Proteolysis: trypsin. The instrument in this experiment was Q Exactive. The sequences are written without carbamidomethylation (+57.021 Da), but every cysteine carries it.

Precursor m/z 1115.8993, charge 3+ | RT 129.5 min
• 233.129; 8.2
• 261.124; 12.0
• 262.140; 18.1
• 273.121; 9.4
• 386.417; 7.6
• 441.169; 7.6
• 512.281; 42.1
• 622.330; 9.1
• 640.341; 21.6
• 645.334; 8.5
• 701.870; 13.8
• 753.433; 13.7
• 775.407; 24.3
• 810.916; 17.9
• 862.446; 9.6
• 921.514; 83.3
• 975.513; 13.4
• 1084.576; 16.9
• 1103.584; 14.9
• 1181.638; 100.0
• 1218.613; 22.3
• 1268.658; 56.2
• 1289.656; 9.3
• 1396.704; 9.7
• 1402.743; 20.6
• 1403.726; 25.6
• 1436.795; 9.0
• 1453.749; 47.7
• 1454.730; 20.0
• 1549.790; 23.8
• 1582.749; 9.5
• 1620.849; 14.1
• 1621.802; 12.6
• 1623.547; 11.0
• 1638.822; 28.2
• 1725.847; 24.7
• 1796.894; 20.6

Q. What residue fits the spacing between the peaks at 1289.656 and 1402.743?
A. The gap comes to 113.087. The residue that fits is leucine or isoleucine (L/I), residue mass 113.084.

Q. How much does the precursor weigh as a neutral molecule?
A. 3344.676 Da [(m/z − 1.00728) × 3].

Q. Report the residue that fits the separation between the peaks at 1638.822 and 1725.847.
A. The distance between the peaks is 87.025, which fits the residue mass of serine (S), 87.032.

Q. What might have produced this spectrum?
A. KVFDRESIQDALFASGGAGQSPYPALQHIDK - 99%

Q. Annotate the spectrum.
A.
| m/z | ion |
|---|---|
| 233.129 | internal PY-CO |
| 261.124 | internal PY |
| 262.140 | y2 |
| 273.121 | internal GQS |
| 512.281 | y4 |
| 622.330 | y5-H2O |
| 640.341 | y5 |
| 645.334 | b11^2 |
| 701.870 | b12^2 |
| 753.433 | y6 |
| 775.407 | b6 |
| 810.916 | b14^2 |
| 862.446 | b7 |
| 921.514 | y8 |
| 975.513 | b8 |
| 1084.576 | y9 |
| 1103.584 | b9 |
| 1181.638 | y10 |
| 1218.613 | b10 |
| 1268.658 | y11 |
| 1289.656 | b11 |
| 1396.704 | y12 |
| 1402.743 | b12 |
| 1453.749 | y13 |
| 1549.790 | b13 |
| 1620.849 | b14 |
| 1621.802 | y16-NH3 |
| 1638.822 | y16 |
| 1725.847 | y17 |
| 1796.894 | y18 |

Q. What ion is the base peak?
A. It is y10 at m/z 1181.638: the last 10 residues (PYPALQHIDK), charge 1+.

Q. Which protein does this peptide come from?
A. Uncharacterized protein (LtaPh_1015100, A0A640KAA9, Leishmania tarentolae), residues 206 to 236.